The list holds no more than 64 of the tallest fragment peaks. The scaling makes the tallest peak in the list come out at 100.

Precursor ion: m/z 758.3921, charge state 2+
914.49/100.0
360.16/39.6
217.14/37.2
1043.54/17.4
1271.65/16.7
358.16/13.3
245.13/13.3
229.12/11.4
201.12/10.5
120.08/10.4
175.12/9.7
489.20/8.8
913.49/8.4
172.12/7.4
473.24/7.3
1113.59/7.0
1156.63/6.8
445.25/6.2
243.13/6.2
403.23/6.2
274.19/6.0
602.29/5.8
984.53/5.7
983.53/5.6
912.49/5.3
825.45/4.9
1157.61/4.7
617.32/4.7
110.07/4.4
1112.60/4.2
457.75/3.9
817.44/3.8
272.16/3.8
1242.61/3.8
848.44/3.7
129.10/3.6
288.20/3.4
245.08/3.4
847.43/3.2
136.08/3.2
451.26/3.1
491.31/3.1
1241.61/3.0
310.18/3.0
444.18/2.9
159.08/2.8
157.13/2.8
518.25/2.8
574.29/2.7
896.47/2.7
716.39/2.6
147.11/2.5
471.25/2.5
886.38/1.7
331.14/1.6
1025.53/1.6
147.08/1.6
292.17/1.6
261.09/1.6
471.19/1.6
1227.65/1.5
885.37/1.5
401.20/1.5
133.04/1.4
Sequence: MIDLEPTVVDEVR (0.99)
Mods: none
Error: +3.0 ppm
Intensity explained: 70%
Bond coverage: 11 of 12
Protein match: Tubulin alpha-8 chain (TUBA8, Q9NY65)
Residues: 67-79
Measured neutral mass: 1514.770 Da
Residues the ladder does not order: M1-I2
Assigned peaks: 175.12: y1, 274.19: y2, 403.23: y3, 518.25: y4, 617.32: y5, 716.39: y6, 817.44: y7, 914.49: y8, 457.75: y8^2+, 1043.54: y9, 1156.63: y10, 1271.65: y11, 245.13: b2, 360.16: b3, 473.24: b4, 602.29: b5, 1025.53: y9-H2O, 217.14: a2, 445.25: a4, 574.29: a5, 201.12: int. TV, 229.12: int. ID, 243.13: int. LE, 245.08: int. DE, 358.16: int. DLE

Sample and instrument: Source organism: Homo sapiens. The sample: material: peripheral blood mononuclear cell nuclear extract; treatment: none (nuclear proteome); extract: nuclear extract, FASP digest; method: label-free, SAX fractionation; fraction: SAX pH 5. Fragmentation mode: HCD.